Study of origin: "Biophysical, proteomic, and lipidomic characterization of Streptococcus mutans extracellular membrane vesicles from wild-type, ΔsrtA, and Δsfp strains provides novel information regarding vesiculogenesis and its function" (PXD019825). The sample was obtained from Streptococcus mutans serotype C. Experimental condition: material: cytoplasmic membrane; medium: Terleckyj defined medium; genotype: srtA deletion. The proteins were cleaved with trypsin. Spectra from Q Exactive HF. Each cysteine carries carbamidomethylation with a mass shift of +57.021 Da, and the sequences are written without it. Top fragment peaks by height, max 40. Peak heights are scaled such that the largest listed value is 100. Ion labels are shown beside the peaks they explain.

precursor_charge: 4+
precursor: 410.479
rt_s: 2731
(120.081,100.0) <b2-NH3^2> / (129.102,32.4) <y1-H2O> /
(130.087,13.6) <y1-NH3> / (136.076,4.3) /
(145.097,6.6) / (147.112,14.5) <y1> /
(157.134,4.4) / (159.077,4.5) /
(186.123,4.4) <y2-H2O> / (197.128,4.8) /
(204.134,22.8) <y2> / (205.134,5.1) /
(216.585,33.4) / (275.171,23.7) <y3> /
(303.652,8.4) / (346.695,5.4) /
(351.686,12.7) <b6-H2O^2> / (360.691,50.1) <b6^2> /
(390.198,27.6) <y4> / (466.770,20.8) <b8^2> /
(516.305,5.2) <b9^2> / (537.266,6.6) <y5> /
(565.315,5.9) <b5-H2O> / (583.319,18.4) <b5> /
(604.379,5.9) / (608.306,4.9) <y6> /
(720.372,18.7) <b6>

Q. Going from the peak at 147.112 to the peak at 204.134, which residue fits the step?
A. Subtraction gives 57.022, which matches the residue mass of glycine (G) (57.021).

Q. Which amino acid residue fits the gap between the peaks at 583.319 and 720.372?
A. The gap comes to 137.053. The residue that fits is histidine (H), residue mass 137.059.

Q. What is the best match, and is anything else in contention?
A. RVEPTHVLVAFDAGK - confident, 99%

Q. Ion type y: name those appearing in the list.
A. y1, y2, y3, y4, y5 and y6.